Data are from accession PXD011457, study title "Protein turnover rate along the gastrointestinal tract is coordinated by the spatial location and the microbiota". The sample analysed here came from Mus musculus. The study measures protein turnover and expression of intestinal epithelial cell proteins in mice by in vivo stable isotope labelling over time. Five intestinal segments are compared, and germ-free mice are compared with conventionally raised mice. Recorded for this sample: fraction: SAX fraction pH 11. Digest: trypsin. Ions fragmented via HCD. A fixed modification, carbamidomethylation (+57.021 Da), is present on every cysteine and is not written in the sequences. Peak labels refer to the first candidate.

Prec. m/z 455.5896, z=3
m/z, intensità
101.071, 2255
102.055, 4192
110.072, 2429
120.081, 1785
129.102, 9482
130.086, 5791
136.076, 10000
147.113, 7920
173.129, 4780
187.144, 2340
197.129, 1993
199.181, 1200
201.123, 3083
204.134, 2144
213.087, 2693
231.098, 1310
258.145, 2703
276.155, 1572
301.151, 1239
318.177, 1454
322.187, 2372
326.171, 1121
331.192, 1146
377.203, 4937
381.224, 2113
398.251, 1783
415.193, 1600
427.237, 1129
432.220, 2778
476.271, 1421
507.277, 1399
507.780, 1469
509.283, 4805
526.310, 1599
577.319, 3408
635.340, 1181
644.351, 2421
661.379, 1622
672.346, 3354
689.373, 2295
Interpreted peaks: 101.071 is a1, 102.055 is imm. E, 129.102 is y1-H2O, 130.086 is y1-NH3, 136.076 is imm. Y, 147.113 is y1, 173.129 is int. VT-CO, 201.123 is int. VT, 213.087 is int. TE-H2O, 231.098 is int. TE, 258.145 is y2-H2O, 276.155 is y2, 377.203 is y3, 381.224 is b3-NH3, 398.251 is b3, 476.271 is y4, 509.283 is b4-NH3, 526.310 is b4, 577.319 is y5, 661.379 is a5, 672.346 is b5-NH3, 689.373 is b5
Top candidate: QLRQYVTVTEK, almost certain
Modifications: none; Calculated mass: 1363.7460 Da; Mass error: +0.7 ppm; Explained intensity: 73%; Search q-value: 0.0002; Measured neutral mass: 1363.747 Da; Stretches of unproven order: Q1-R3